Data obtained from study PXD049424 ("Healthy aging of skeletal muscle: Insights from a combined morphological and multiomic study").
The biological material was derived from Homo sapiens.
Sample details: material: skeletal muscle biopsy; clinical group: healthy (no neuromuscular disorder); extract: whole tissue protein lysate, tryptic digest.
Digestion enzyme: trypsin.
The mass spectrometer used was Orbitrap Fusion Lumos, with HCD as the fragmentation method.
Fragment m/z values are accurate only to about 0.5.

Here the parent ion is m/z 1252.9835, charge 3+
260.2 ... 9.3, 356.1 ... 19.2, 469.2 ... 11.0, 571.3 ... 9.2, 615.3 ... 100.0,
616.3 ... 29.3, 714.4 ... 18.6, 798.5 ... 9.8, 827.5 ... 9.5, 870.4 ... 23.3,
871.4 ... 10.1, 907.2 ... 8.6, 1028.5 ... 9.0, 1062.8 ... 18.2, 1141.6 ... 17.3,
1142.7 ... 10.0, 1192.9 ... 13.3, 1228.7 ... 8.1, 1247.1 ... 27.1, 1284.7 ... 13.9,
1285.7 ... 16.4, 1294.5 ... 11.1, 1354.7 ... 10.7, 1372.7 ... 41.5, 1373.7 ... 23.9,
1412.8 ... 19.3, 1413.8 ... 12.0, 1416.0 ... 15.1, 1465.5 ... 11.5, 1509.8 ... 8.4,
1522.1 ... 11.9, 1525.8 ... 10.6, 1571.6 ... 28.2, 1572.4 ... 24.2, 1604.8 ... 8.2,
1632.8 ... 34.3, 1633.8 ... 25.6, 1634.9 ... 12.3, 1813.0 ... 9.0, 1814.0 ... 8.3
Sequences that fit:
1) RGDEIALDASISGSPYPTITWIKDENVIVPEEIK with an M+1 precursor [0.80]
Precursor neutral mass: 3755.929 Da (M+1 peak)
Marked peaks:
- 260.2: y2
- 571.3: b5
- 615.3: y5
- 616.3: y5 isotope
- 714.4: y6
- 827.5: y7
- 870.4: b8
- 871.4: b8 isotope
- 907.2: y15^2 or b18-18^2
- 1028.5: b10
- 1062.8: y18^2 or y29^3
- 1141.6: b11
- 1142.7: b11 isotope
- 1192.9: y20^2
- 1228.7: b12
- 1284.7: y11
- 1285.7: b13
- 1294.5: b24^2
- 1354.7: b14-18
- 1372.7: b14
- 1373.7: b14 isotope
- 1412.8: y12
- 1413.8: y12 isotope
- 1416.0: b26^2
- 1465.5: b27^2
- 1522.1: b28^2
- 1525.8: y13
- 1571.6: b29^2
- 1604.8: a16
- 1632.8: b16
- 1633.8: b16 isotope
- 1813.0: y15
- 1814.0: y15 isotope